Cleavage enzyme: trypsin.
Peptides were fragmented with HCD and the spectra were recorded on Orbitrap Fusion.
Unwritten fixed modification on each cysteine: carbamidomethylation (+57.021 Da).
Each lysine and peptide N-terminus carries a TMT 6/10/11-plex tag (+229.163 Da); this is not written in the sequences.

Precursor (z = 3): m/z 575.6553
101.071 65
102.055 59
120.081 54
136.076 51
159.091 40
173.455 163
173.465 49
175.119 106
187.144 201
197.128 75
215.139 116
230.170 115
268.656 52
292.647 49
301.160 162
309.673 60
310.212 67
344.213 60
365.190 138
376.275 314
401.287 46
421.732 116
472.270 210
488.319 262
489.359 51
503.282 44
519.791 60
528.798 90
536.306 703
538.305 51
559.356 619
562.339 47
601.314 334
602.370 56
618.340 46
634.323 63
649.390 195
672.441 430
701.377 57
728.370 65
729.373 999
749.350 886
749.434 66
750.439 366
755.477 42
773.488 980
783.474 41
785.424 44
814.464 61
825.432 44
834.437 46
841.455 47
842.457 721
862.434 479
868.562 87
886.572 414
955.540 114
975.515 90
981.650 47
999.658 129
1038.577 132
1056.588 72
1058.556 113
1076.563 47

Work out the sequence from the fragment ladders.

The neutral mass calculated from the precursor m/z 575.6553 and charge 3+ is 1723.944 Da.

Reading from the C-terminal end, the y series starts at water plus a proton (19.018):
y1 376.275: +357.257 = K(+229.16)
y2 536.306: +160.031 = C(+57.02)
y3 649.390: +113.084 = L/I
y4 750.439: +101.049 = T
Delta (MH+ - last y): 974.51 = a gap that this step does not resolve

We read the b series from the N-terminus, starting from a proton (1.007):
b2 503.282: +502.275 = a gap consistent with C(+57.02) + L/I, or S + W, after taking off the terminal +229.16
b3 634.323: +131.041 = M
b4 749.350: +115.027 = D
b5 862.434: +113.084 = L/I
b6 975.515: +113.081 = L/I
b7 1076.563: +101.048 = T
Difference between MH+ less water and the last b ion: 630.38 = a gap that this step does not resolve

These steps get as far as (502.275 Da)MDLLTLCK, leaving the gaps open. I and L are not distinguished.

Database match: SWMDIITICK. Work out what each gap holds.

Gap 502.275 -> (tmt)-SW (502.274)
The whole peptide comes to 1723.941 Da, against 1723.944 measured.

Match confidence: 99%
Ion assignments:
  159.091 imm(W)
  230.170 whole tag
  268.656 y2^2+
  376.275 y1
  503.282 b2
  536.306 y2
  634.323 b3
  649.390 y3
  749.350 b4
  750.439 y4
  834.437 a5
  862.434 b5
  975.515 b6
  1058.556 b7-18
  1076.563 b7